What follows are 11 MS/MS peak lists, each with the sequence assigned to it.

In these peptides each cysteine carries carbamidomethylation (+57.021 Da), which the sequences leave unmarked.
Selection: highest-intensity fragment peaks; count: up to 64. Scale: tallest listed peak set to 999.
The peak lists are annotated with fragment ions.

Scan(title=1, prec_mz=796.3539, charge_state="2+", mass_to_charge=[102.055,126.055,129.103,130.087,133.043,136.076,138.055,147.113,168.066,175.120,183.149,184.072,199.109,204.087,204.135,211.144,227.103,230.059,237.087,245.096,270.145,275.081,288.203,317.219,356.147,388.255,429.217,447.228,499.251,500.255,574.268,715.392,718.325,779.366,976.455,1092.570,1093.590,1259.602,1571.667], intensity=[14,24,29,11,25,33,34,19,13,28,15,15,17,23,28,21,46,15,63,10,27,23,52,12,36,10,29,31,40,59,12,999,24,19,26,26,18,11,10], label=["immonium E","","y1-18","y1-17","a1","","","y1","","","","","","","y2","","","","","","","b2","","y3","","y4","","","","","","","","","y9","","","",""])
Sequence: CNNNLSEENEALGK - good, 90%
Formula: C62H102N20O27S
Precursor error: -0.7 ppm
Residues the ladder does not order: C1-N2, N3-L5, S6-E10

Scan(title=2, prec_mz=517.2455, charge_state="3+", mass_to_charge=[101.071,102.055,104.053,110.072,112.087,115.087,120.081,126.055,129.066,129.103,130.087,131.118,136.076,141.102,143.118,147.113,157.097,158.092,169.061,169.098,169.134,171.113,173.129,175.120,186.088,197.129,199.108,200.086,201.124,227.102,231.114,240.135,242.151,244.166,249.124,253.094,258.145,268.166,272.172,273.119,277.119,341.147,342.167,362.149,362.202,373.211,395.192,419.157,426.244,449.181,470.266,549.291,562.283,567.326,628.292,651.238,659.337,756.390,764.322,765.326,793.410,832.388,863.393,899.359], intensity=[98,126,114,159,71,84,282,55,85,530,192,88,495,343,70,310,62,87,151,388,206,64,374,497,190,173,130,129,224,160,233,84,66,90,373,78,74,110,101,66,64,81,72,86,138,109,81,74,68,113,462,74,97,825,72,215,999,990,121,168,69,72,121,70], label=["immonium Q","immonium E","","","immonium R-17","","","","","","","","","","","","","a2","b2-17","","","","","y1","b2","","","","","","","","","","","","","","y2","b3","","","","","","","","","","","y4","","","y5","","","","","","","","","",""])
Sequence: GQSPAGDGSPEPPTPR - good, 90%
Formula: C64H100N20O25
Precursor error: -1.4 ppm
From protein: Nucleolar protein 6 (NOL6, Q9H6R4)
Residues the ladder does not order: G1-Q2, P4-E11, P13-T14

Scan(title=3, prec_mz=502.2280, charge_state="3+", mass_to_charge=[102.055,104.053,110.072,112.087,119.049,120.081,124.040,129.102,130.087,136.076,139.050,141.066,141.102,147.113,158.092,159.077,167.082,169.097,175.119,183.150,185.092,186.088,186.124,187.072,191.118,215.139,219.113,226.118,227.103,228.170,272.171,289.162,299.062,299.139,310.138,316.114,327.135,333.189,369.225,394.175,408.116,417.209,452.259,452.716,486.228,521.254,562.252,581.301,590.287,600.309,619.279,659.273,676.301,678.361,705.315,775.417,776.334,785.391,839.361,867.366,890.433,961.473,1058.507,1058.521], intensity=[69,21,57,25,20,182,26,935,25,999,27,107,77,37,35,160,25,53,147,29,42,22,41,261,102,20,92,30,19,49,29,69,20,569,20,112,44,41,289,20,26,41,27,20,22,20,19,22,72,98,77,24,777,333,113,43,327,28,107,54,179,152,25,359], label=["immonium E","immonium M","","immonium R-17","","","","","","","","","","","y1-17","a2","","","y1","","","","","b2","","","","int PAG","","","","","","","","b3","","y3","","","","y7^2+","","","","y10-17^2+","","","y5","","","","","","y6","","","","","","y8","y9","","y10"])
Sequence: GEEMPAGKDQEASR - firm, 99%
Formula: C59H97N19O25S
Precursor error: -0.1 ppm
From protein: RNA exonuclease 4 (REXO4, Q9GZR2)
Residues the ladder does not order: G1-E2, Q10-E11, A12-S13

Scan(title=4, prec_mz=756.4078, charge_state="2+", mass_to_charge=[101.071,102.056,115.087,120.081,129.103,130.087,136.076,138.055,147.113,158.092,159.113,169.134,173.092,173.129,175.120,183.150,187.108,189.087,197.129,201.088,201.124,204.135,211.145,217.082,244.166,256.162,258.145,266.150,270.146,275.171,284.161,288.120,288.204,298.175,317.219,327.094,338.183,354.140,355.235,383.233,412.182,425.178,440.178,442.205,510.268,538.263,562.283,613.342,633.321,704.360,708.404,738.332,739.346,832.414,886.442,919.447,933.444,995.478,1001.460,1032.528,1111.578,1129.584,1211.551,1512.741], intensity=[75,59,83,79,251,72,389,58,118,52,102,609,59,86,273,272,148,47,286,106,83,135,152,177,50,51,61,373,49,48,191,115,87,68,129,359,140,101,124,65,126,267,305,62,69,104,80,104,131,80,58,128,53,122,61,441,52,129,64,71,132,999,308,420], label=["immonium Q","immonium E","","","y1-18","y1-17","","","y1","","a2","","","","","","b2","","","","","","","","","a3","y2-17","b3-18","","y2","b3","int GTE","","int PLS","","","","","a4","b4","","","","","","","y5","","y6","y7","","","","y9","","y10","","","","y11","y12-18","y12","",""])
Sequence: VSPVPLSGAAAGTEQK - firm, 99%
Formula: C65H110N18O23
Precursor error: +1.3 ppm
From protein: Zinc finger protein 462 (ZNF462, Q96JM2)
Residues the ladder does not order: V1-S2, G8-A9, G12-E14

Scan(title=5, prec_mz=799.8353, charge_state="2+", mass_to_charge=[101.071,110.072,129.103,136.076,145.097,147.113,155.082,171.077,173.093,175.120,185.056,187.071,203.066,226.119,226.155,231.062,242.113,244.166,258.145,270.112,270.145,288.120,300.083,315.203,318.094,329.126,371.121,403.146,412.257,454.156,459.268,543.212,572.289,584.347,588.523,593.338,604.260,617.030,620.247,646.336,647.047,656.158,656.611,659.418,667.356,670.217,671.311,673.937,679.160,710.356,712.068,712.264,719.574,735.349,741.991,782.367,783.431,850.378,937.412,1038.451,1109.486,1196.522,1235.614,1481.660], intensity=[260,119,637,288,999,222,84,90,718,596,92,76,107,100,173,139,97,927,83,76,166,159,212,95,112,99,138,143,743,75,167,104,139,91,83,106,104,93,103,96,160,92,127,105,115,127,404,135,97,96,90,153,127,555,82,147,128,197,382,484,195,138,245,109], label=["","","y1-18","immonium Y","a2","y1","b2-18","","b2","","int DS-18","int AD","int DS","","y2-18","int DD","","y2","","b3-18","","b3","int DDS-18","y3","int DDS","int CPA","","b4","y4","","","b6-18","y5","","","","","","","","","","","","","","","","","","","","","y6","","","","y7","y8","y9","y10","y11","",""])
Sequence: TADDSATSDYCPAPK - firm, 99%
Formula: C65H99N17O28S
Precursor error: -0.4 ppm
From protein: DNA (cytosine-5)-methyltransferase 3B (DNMT3B, Q9UBC3)
Residues the ladder does not order: T1-A2

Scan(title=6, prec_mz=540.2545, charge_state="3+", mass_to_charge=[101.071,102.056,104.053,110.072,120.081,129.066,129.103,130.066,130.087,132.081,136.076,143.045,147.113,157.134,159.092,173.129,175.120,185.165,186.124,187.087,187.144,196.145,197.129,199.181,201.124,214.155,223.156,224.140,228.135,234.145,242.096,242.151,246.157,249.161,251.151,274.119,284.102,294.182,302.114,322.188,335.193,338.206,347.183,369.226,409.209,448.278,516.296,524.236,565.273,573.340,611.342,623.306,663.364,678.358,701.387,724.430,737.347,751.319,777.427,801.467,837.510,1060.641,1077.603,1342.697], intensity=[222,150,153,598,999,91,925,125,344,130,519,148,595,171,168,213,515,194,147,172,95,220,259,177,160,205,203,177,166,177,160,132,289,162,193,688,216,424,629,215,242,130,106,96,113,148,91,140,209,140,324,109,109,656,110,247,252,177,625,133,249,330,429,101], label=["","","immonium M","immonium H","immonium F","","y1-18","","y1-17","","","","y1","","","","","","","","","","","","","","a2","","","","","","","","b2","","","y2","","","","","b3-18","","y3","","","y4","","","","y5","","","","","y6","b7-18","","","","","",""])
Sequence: HINMDGTINVDDFK - firm, 99%
Formula: C69H107N19O24S
Precursor error: -2.5 ppm
From protein: U5 small nuclear ribonucleoprotein 200 kDa helicase (SNRNP200, O75643)
Residues the ladder does not order: H1-I2, N3-I8

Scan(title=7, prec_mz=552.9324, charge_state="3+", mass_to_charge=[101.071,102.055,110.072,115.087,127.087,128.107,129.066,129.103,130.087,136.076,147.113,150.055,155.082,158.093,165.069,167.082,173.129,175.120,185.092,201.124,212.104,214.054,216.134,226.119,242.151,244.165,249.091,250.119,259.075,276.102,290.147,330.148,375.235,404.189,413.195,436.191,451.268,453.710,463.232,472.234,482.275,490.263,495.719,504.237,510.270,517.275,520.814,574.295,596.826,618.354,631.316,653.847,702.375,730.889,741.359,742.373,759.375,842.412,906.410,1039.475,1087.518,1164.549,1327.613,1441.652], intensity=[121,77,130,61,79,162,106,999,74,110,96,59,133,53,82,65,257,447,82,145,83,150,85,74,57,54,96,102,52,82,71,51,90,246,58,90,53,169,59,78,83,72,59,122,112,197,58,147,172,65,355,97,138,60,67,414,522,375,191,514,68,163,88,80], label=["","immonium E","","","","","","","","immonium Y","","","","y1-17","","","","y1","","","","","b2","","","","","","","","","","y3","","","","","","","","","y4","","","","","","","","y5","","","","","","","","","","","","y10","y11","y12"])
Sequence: SKNYSENTDKDLSR - firm, 99%
Formula: C67H109N21O28
Precursor error: +0.2 ppm
From protein: PHD finger protein 20 (PHF20, Q9BVI0)
Residues the ladder does not order: S1-K2, S5-D9, L12-S13

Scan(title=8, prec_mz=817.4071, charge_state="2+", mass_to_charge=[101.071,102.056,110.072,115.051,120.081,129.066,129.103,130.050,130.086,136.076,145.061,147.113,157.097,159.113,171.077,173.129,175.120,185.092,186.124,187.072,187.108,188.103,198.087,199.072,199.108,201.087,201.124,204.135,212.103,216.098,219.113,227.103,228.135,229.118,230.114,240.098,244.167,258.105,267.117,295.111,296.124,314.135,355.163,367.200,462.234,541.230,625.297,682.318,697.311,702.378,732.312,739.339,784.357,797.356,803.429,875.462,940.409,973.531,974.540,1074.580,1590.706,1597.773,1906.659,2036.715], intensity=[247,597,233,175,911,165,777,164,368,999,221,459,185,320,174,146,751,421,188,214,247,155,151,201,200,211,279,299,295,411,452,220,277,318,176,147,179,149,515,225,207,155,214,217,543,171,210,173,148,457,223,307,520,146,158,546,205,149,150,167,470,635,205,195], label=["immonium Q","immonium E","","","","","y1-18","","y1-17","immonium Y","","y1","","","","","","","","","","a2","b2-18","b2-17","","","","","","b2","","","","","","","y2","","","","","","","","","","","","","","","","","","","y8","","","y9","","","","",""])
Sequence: NTLDSEVPAAYQTPK - good, 90%
Formula: C71H112N18O26
Precursor error: +0.1 ppm
From protein: Treslin (TICRR, Q7Z2Z1)
Residues the ladder does not order: N1-T2, L3-E6, P8-T13

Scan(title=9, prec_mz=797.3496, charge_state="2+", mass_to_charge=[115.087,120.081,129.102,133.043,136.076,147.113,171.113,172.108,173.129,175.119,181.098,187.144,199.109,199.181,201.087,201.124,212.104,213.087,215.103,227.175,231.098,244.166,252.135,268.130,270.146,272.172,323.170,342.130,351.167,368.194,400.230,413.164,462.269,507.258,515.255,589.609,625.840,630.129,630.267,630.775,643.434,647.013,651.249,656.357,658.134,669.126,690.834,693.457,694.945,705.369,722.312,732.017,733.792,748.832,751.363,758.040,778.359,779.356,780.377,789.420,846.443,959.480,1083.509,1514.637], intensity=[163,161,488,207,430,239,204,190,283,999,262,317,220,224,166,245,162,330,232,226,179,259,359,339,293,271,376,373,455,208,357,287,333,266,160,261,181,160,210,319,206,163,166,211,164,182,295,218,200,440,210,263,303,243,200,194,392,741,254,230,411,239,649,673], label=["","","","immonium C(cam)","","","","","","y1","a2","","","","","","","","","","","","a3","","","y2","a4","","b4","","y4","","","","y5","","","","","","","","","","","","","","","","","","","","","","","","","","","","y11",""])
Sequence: (-17.03)-QPAACPGGEEVDGAPR - good, 90%
Formula: C65H100N20O25S
Precursor error: -2.7 ppm
From protein: General transcription factor 3C polypeptide 2 (GTF3C2, Q8WUA4)
Residues the ladder does not order: Q1-A4, P6-V11, G13-A14

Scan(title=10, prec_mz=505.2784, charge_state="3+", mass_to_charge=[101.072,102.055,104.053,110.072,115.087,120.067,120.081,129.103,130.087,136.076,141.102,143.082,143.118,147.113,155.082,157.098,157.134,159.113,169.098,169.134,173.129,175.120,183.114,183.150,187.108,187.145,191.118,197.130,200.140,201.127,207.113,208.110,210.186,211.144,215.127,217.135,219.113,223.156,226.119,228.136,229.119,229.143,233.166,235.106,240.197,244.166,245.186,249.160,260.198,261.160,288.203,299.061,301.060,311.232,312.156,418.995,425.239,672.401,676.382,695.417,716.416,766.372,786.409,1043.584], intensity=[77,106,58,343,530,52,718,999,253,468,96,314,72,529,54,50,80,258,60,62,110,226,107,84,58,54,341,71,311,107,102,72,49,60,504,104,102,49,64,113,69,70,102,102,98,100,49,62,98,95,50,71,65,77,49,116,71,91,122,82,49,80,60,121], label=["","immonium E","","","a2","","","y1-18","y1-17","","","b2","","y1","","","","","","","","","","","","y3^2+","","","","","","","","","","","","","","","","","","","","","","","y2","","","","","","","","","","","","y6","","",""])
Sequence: AAANGDVAKVEDLLK - good, 90%
Formula: C65H112N18O23
Precursor error: -0.9 ppm
From protein: E3 ubiquitin-protein ligase MIB1 (MIB1, Q86YT6)
Residues the ladder does not order: A3-K9, V10-D12

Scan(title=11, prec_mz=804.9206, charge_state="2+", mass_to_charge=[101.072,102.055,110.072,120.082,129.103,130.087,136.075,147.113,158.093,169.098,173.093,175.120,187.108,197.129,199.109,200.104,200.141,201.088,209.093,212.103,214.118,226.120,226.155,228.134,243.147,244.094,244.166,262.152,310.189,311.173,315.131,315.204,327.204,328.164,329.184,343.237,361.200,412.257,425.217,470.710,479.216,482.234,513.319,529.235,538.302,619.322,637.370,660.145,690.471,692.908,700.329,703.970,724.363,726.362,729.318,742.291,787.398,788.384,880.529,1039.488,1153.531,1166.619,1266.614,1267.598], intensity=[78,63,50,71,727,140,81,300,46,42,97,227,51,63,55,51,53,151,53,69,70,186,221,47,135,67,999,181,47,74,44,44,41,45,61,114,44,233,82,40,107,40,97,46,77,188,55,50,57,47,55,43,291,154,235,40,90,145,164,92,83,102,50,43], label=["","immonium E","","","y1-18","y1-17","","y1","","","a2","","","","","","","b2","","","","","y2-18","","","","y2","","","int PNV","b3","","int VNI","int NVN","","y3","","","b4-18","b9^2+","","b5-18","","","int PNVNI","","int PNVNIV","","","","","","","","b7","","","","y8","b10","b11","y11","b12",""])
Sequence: AENKGNDPNVNIVPK - firm, 99%
Formula: C68H113N21O24
Precursor error: -0.1 ppm
From protein: Protein PRRC2C (PRRC2C, Q9Y520)
Residues the ladder does not order: A1-E2, G5-D7, P8-N9

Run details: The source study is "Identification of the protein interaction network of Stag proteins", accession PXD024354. Species: Homo sapiens. Enzymatic digestion was performed using trypsin. Run on Q Exactive. Where isotope peaks gave a fragment's charge, it was converted to its singly charged m/z.